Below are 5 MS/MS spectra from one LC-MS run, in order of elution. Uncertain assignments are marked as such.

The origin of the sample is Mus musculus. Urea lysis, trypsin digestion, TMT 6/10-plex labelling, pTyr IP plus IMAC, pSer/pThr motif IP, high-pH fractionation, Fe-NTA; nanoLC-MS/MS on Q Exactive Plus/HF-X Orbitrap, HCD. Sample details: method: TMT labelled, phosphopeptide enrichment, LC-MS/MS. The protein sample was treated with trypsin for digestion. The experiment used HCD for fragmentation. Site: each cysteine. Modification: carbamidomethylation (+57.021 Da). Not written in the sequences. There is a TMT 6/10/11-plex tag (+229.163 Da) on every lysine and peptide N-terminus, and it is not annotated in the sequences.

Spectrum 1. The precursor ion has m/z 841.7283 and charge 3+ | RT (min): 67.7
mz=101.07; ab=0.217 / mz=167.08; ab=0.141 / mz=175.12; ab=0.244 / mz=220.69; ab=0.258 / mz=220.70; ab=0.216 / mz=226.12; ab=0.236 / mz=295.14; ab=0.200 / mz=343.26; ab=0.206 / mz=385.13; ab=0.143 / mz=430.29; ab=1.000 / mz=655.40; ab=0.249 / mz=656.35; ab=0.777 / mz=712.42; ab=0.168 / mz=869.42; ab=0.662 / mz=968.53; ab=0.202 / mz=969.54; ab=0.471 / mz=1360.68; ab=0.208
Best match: LSPQGQQPVS[+79.9663]PQSGS[+79.9663]PQQQR
How sure: moderate, 80%
Competing matches: LSPQGQQPVS[+79.9663]PQS[+79.9663]GSPQQQR, very low, 5%
The doubt is over which residue is modified.
Peak assignments (best match):
mz=101.07; ab=0.217; ion=immonium Q / mz=167.08; ab=0.141; ion=? / mz=175.12; ab=0.244; ion=y1 / mz=220.69; ab=0.258; ion=? / mz=220.70; ab=0.216; ion=? / mz=226.12; ab=0.236; ion=int(PQ) / mz=295.14; ab=0.200; ion=? / mz=343.26; ab=0.206; ion=b1 / mz=385.13; ab=0.143; ion=? / mz=430.29; ab=1.000; ion=b2 / mz=655.40; ab=0.249; ion=b4 / mz=656.35; ab=0.777; ion=y5 / mz=712.42; ab=0.168; ion=b5 / mz=869.42; ab=0.662; ion=y8-H3PO4 / mz=968.53; ab=0.202; ion=b7 / mz=969.54; ab=0.471; ion=? / mz=1360.68; ab=0.208; ion=?

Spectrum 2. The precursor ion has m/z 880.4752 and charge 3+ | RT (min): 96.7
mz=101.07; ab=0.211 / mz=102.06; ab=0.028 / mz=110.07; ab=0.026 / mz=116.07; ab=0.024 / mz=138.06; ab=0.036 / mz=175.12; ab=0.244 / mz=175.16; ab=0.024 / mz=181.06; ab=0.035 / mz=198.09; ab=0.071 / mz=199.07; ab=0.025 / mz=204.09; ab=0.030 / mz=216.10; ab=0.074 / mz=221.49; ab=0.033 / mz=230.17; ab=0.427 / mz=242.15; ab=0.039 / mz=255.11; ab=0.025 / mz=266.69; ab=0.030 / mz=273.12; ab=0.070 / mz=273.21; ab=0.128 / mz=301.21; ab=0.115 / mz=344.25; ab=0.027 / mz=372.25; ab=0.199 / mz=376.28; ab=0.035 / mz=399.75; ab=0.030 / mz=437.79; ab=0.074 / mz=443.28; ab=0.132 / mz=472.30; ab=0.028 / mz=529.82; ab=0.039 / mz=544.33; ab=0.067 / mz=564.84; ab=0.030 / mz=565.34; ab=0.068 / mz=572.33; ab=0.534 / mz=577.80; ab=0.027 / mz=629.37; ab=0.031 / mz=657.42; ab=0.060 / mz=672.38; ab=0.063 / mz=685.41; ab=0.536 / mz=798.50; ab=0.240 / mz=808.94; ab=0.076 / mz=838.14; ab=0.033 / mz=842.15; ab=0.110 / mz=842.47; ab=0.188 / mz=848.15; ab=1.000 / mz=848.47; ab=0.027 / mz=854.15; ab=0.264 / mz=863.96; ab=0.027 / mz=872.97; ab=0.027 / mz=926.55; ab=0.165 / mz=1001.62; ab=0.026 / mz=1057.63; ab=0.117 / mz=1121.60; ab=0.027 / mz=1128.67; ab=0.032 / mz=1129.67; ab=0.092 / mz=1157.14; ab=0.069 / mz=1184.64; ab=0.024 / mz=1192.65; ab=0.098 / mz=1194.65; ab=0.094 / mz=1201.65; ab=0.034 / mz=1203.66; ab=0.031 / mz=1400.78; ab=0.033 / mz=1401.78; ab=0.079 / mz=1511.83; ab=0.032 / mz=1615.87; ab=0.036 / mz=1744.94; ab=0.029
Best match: AAAELLQSQGSQAGGS[+79.9663]QTLKR
How sure: moderate, 75%
Competing matches: AAAELLQSQGSQAGGSQT[+79.9663]LKR, very low, 20%
The doubt is over which residue is modified.
Peak assignments (best match):
mz=101.07; ab=0.211; ion=immonium Q / mz=102.06; ab=0.028; ion=immonium E / mz=110.07; ab=0.026; ion=? / mz=116.07; ab=0.024; ion=? / mz=138.06; ab=0.036; ion=? / mz=175.12; ab=0.244; ion=y1 / mz=175.16; ab=0.024; ion=? / mz=181.06; ab=0.035; ion=? / mz=198.09; ab=0.071; ion=int(QS-H2O) / mz=199.07; ab=0.025; ion=? / mz=204.09; ab=0.030; ion=? / mz=216.10; ab=0.074; ion=int(QS) / mz=221.49; ab=0.033; ion=? / mz=230.17; ab=0.427; ion=whole tag / mz=242.15; ab=0.039; ion=int(LQ) / mz=255.11; ab=0.025; ion=int(SQG-H2O) / mz=266.69; ab=0.030; ion=y2++ / mz=273.12; ab=0.070; ion=int(SQG) / mz=273.21; ab=0.128; ion=a1 / mz=301.21; ab=0.115; ion=b1 / mz=344.25; ab=0.027; ion=a2 / mz=372.25; ab=0.199; ion=b2 / mz=376.28; ab=0.035; ion=? / mz=399.75; ab=0.030; ion=? / mz=437.79; ab=0.074; ion=y5++ / mz=443.28; ab=0.132; ion=b3 / mz=472.30; ab=0.028; ion=y6-H3PO4++ / mz=529.82; ab=0.039; ion=? / mz=544.33; ab=0.067; ion=a4 / mz=564.84; ab=0.030; ion=y9-H3PO4++ / mz=565.34; ab=0.068; ion=? / mz=572.33; ab=0.534; ion=b4 / mz=577.80; ab=0.027; ion=? / mz=629.37; ab=0.031; ion=? / mz=657.42; ab=0.060; ion=a5 / mz=672.38; ab=0.063; ion=y11-H3PO4++ / mz=685.41; ab=0.536; ion=b5 / mz=798.50; ab=0.240; ion=b6 / mz=808.94; ab=0.076; ion=? / mz=838.14; ab=0.033; ion=? / mz=842.15; ab=0.110; ion=? / mz=842.47; ab=0.188; ion=? / mz=848.15; ab=1.000; ion=? / mz=848.47; ab=0.027; ion=? / mz=854.15; ab=0.264; ion=? / mz=863.96; ab=0.027; ion=? / mz=872.97; ab=0.027; ion=? / mz=926.55; ab=0.165; ion=b7 / mz=1001.62; ab=0.026; ion=? / mz=1057.63; ab=0.117; ion=y8-H3PO4 / mz=1121.60; ab=0.027; ion=? / mz=1128.67; ab=0.032; ion=y9-H3PO4 / mz=1129.67; ab=0.092; ion=? / mz=1157.14; ab=0.069; ion=? / mz=1184.64; ab=0.024; ion=? / mz=1192.65; ab=0.098; ion=? / mz=1194.65; ab=0.094; ion=? / mz=1201.65; ab=0.034; ion=? / mz=1203.66; ab=0.031; ion=? / mz=1400.78; ab=0.033; ion=y12-H3PO4 / mz=1401.78; ab=0.079; ion=? / mz=1511.83; ab=0.032; ion=? / mz=1615.87; ab=0.036; ion=y14-H3PO4 / mz=1744.94; ab=0.029; ion=?

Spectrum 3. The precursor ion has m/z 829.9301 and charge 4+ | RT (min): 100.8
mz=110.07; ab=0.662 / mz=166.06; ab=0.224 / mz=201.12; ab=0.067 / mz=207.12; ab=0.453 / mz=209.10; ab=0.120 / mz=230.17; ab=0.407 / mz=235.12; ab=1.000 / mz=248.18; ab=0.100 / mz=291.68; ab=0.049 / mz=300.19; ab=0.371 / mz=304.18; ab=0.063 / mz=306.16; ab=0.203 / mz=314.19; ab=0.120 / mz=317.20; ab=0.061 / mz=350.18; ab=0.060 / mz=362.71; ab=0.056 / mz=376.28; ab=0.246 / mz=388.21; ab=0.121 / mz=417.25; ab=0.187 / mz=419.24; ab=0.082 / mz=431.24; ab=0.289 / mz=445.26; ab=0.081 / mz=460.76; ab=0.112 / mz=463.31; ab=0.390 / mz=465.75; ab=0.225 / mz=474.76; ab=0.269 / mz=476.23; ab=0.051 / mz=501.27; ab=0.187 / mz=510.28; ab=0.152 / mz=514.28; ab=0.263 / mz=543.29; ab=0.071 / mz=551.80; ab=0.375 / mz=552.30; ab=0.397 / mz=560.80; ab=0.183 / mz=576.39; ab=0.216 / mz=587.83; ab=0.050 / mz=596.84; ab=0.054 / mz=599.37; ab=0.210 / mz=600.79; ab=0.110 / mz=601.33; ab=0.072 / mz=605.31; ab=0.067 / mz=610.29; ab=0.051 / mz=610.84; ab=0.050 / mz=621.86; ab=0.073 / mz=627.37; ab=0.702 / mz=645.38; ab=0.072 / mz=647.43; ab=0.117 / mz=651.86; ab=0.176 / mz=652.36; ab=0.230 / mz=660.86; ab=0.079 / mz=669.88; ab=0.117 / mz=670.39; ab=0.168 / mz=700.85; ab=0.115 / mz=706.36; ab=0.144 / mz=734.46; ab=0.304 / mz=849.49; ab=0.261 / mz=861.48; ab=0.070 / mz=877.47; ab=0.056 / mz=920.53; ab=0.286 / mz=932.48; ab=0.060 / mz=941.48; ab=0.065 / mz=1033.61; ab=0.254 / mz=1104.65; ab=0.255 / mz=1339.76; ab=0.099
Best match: SQS[+79.9663]LPHSATVTLSGTSDPHALADSALSK
How sure: very high, 98%
Competing matches: none
Calculated monoisotopic mass: 3315.6754 Da; Precursor error: +4.8 ppm; Cleavages seen: 13 of 27; Residues whose order the peaks leave open: S3-T15, S16-D17, P18-H19
Peak assignments:
mz=110.07; ab=0.662; ion=immonium H / mz=166.06; ab=0.224; ion=? / mz=201.12; ab=0.067; ion=int(TV) / mz=207.12; ab=0.453; ion=int(PH-CO) / mz=209.10; ab=0.120; ion=int(HA) / mz=230.17; ab=0.407; ion=whole tag / mz=235.12; ab=1.000; ion=int(PH) / mz=248.18; ab=0.100; ion=? / mz=291.68; ab=0.049; ion=? / mz=300.19; ab=0.371; ion=? / mz=304.18; ab=0.063; ion=? / mz=306.16; ab=0.203; ion=int(PHA) / mz=314.19; ab=0.120; ion=? / mz=317.20; ab=0.061; ion=b1 / mz=350.18; ab=0.060; ion=? / mz=362.71; ab=0.056; ion=? / mz=376.28; ab=0.246; ion=y1 / mz=388.21; ab=0.121; ion=? / mz=417.25; ab=0.187; ion=? / mz=419.24; ab=0.082; ion=int(PHAL) / mz=431.24; ab=0.289; ion=b6-H3PO4++ / mz=445.26; ab=0.081; ion=b2 / mz=460.76; ab=0.112; ion=y7++ / mz=463.31; ab=0.390; ion=y2 / mz=465.75; ab=0.225; ion=? / mz=474.76; ab=0.269; ion=b7-H3PO4++ / mz=476.23; ab=0.051; ion=? / mz=501.27; ab=0.187; ion=? / mz=510.28; ab=0.152; ion=b8-H3PO4++ / mz=514.28; ab=0.263; ion=y13+++ / mz=543.29; ab=0.071; ion=? / mz=551.80; ab=0.375; ion=? / mz=552.30; ab=0.397; ion=? / mz=560.80; ab=0.183; ion=b9-H3PO4++ / mz=576.39; ab=0.216; ion=y3 / mz=587.83; ab=0.050; ion=? / mz=596.84; ab=0.054; ion=? / mz=599.37; ab=0.210; ion=? / mz=600.79; ab=0.110; ion=b9-H2O++ / mz=601.33; ab=0.072; ion=? / mz=605.31; ab=0.067; ion=int(PHALAD) / mz=610.29; ab=0.051; ion=? / mz=610.84; ab=0.050; ion=? / mz=621.86; ab=0.073; ion=? / mz=627.37; ab=0.702; ion=b4-H3PO4 / mz=645.38; ab=0.072; ion=? / mz=647.43; ab=0.117; ion=y4 / mz=651.86; ab=0.176; ion=? / mz=652.36; ab=0.230; ion=? / mz=660.86; ab=0.079; ion=b11-H3PO4++ / mz=669.88; ab=0.117; ion=y11++ / mz=670.39; ab=0.168; ion=y11++ isotope / mz=700.85; ab=0.115; ion=b11-H2O++ / mz=706.36; ab=0.144; ion=? / mz=734.46; ab=0.304; ion=y5 / mz=849.49; ab=0.261; ion=y6 / mz=861.48; ab=0.070; ion=b6-H3PO4 / mz=877.47; ab=0.056; ion=? / mz=920.53; ab=0.286; ion=y7 / mz=932.48; ab=0.060; ion=? / mz=941.48; ab=0.065; ion=? / mz=1033.61; ab=0.254; ion=y8 / mz=1104.65; ab=0.255; ion=y9 / mz=1339.76; ab=0.099; ion=?

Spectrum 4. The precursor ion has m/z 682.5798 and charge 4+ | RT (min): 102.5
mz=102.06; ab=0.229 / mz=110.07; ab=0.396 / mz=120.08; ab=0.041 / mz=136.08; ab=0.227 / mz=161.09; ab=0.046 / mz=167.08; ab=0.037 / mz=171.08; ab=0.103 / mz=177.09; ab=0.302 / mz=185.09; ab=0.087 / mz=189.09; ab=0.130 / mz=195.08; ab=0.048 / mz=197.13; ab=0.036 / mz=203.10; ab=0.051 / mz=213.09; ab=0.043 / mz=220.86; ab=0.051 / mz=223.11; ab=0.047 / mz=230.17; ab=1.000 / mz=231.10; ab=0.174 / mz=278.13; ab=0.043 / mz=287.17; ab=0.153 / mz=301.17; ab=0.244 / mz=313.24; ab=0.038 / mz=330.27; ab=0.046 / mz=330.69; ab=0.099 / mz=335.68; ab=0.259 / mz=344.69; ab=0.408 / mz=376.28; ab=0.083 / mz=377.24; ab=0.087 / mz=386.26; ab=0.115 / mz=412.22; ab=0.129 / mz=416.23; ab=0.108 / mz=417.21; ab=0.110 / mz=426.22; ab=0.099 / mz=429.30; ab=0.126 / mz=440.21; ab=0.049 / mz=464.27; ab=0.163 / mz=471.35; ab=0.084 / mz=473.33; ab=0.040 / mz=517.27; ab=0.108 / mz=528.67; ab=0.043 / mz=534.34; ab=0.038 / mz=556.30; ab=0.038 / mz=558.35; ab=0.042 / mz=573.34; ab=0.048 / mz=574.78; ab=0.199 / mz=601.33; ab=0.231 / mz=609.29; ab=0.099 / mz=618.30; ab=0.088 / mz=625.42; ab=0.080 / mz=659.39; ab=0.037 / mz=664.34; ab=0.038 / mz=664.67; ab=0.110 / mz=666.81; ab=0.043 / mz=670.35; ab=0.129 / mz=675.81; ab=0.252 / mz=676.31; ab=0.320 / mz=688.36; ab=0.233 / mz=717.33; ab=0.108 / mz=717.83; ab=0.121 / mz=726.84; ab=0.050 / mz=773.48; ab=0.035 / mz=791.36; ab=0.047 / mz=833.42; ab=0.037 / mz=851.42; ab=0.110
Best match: FSHSYLS[+79.9663]DSDTEAKLTETSA
How sure: high, 95%
Competing matches: none
Calculated monoisotopic mass: 2726.2730 Da; Precursor error: +6.3 ppm; Cleavages seen: 7 of 19; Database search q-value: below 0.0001; Residues whose order the peaks leave open: L6-E17, S19-A20
Peak assignments:
mz=102.06; ab=0.229; ion=immonium E / mz=110.07; ab=0.396; ion=immonium H / mz=120.08; ab=0.041; ion=immonium F / mz=136.08; ab=0.227; ion=immonium Y / mz=161.09; ab=0.046; ion=int(TS-CO) / mz=167.08; ab=0.037; ion=? / mz=171.08; ab=0.103; ion=int(TS-H2O) / mz=177.09; ab=0.302; ion=y2 / mz=185.09; ab=0.087; ion=? / mz=189.09; ab=0.130; ion=int(TS) / mz=195.08; ab=0.048; ion=? / mz=197.13; ab=0.036; ion=? / mz=203.10; ab=0.051; ion=int(TE-CO) / mz=213.09; ab=0.043; ion=int(TE-H2O) / mz=220.86; ab=0.051; ion=? / mz=223.11; ab=0.047; ion=? / mz=230.17; ab=1.000; ion=whole tag / mz=231.10; ab=0.174; ion=int(TE) / mz=278.13; ab=0.043; ion=y3 / mz=287.17; ab=0.153; ion=? / mz=301.17; ab=0.244; ion=b3++ / mz=313.24; ab=0.038; ion=? / mz=330.27; ab=0.046; ion=? / mz=330.69; ab=0.099; ion=? / mz=335.68; ab=0.259; ion=b4-H2O++ / mz=344.69; ab=0.408; ion=b4++ / mz=376.28; ab=0.083; ion=? / mz=377.24; ab=0.087; ion=b1 / mz=386.26; ab=0.115; ion=? / mz=412.22; ab=0.129; ion=? / mz=416.23; ab=0.108; ion=? / mz=417.21; ab=0.110; ion=b5-H2O++ / mz=426.22; ab=0.099; ion=b5++ / mz=429.30; ab=0.126; ion=int(AK) / mz=440.21; ab=0.049; ion=? / mz=464.27; ab=0.163; ion=b2 / mz=471.35; ab=0.084; ion=int(KL) / mz=473.33; ab=0.040; ion=? / mz=517.27; ab=0.108; ion=b7-H3PO4++ / mz=528.67; ab=0.043; ion=? / mz=534.34; ab=0.038; ion=? / mz=556.30; ab=0.038; ion=? / mz=558.35; ab=0.042; ion=int(EAK) / mz=573.34; ab=0.048; ion=a3 / mz=574.78; ab=0.199; ion=b8-H3PO4++ / mz=601.33; ab=0.231; ion=b3 / mz=609.29; ab=0.099; ion=? / mz=618.30; ab=0.088; ion=b9-H3PO4++ / mz=625.42; ab=0.080; ion=? / mz=659.39; ab=0.037; ion=int(TEAK) / mz=664.34; ab=0.038; ion=? / mz=664.67; ab=0.110; ion=? / mz=666.81; ab=0.043; ion=? / mz=670.35; ab=0.129; ion=b4-H2O / mz=675.81; ab=0.252; ion=b10-H3PO4++ / mz=676.31; ab=0.320; ion=b10-H3PO4++ isotope / mz=688.36; ab=0.233; ion=b4 / mz=717.33; ab=0.108; ion=? / mz=717.83; ab=0.121; ion=? / mz=726.84; ab=0.050; ion=? / mz=773.48; ab=0.035; ion=? / mz=791.36; ab=0.047; ion=? / mz=833.42; ab=0.037; ion=b5-H2O / mz=851.42; ab=0.110; ion=b5

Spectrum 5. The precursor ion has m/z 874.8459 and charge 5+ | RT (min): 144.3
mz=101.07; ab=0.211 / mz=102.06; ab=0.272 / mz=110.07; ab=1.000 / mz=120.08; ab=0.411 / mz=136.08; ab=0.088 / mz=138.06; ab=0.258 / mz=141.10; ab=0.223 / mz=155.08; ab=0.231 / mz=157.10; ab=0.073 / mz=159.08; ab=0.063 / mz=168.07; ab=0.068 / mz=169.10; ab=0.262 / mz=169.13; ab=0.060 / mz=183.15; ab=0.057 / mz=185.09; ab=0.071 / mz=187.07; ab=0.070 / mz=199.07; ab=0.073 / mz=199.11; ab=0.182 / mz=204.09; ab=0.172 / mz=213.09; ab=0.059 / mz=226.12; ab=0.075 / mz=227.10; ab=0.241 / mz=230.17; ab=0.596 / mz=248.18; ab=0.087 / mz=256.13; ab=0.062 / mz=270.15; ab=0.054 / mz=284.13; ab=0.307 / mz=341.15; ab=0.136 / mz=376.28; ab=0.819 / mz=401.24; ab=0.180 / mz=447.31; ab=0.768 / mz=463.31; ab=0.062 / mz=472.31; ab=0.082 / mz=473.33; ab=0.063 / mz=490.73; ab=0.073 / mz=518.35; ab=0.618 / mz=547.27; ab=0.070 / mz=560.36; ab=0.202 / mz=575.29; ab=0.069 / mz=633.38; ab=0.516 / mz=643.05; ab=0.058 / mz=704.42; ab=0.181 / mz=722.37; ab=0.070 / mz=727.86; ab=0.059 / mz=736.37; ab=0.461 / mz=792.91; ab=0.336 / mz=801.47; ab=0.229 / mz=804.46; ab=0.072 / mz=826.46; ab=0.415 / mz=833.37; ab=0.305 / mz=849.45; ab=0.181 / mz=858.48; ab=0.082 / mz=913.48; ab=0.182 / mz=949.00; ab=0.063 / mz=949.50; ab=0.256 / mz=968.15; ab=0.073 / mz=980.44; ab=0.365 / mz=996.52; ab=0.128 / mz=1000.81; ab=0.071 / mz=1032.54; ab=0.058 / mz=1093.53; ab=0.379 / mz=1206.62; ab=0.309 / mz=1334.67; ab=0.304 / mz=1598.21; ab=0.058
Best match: TEDEEFLIQHLLQAPS[+79.9663]PPRTSGADGLVGEDGPADAAK
How sure: moderate, 70%
Competing matches: TEDEEFLIQHLLQAPSPPRTS[+79.9663]GADGLVGEDGPADAAK, very low, 15%; TEDEEFLIQHLLQAPSPPRT[+79.9663]SGADGLVGEDGPADAAK, very low, 10%
The doubt is over which residue is modified.
Peak assignments (best match):
mz=101.07; ab=0.211; ion=immonium Q / mz=102.06; ab=0.272; ion=immonium E / mz=110.07; ab=1.000; ion=immonium H / mz=120.08; ab=0.411; ion=immonium F / mz=136.08; ab=0.088; ion=? / mz=138.06; ab=0.258; ion=? / mz=141.10; ab=0.223; ion=int(AP-CO) / mz=155.08; ab=0.231; ion=int(GP) / mz=157.10; ab=0.073; ion=int(VG) / mz=159.08; ab=0.063; ion=int(AD-CO) / mz=168.07; ab=0.068; ion=? / mz=169.10; ab=0.262; ion=int(AP) / mz=169.13; ab=0.060; ion=? / mz=183.15; ab=0.057; ion=? / mz=185.09; ab=0.071; ion=? / mz=187.07; ab=0.070; ion=int(AD) / mz=199.07; ab=0.073; ion=? / mz=199.11; ab=0.182; ion=? / mz=204.09; ab=0.172; ion=? / mz=213.09; ab=0.059; ion=? / mz=226.12; ab=0.075; ion=int(GPA) / mz=227.10; ab=0.241; ion=? / mz=230.17; ab=0.596; ion=whole tag / mz=248.18; ab=0.087; ion=? / mz=256.13; ab=0.062; ion=? / mz=270.15; ab=0.054; ion=? / mz=284.13; ab=0.307; ion=int(PAD) / mz=341.15; ab=0.136; ion=int(DGPA) / mz=376.28; ab=0.819; ion=y1 / mz=401.24; ab=0.180; ion=y6++ / mz=447.31; ab=0.768; ion=y2 / mz=463.31; ab=0.062; ion=? / mz=472.31; ab=0.082; ion=? / mz=473.33; ab=0.063; ion=? / mz=490.73; ab=0.073; ion=? / mz=518.35; ab=0.618; ion=y3 / mz=547.27; ab=0.070; ion=? / mz=560.36; ab=0.202; ion=? / mz=575.29; ab=0.069; ion=b3 / mz=633.38; ab=0.516; ion=y4 / mz=643.05; ab=0.058; ion=? / mz=704.42; ab=0.181; ion=y5 / mz=722.37; ab=0.070; ion=? / mz=727.86; ab=0.059; ion=b10-NH3++ / mz=736.37; ab=0.461; ion=b10++ / mz=792.91; ab=0.336; ion=b11++ / mz=801.47; ab=0.229; ion=y6 / mz=804.46; ab=0.072; ion=? / mz=826.46; ab=0.415; ion=? / mz=833.37; ab=0.305; ion=b5 / mz=849.45; ab=0.181; ion=b12++ / mz=858.48; ab=0.082; ion=y7 / mz=913.48; ab=0.182; ion=b13++ / mz=949.00; ab=0.063; ion=b14++ / mz=949.50; ab=0.256; ion=? / mz=968.15; ab=0.073; ion=? / mz=980.44; ab=0.365; ion=b6 / mz=996.52; ab=0.128; ion=? / mz=1000.81; ab=0.071; ion=? / mz=1032.54; ab=0.058; ion=? / mz=1093.53; ab=0.379; ion=b7 / mz=1206.62; ab=0.309; ion=b8 / mz=1334.67; ab=0.304; ion=b9 / mz=1598.21; ab=0.058; ion=?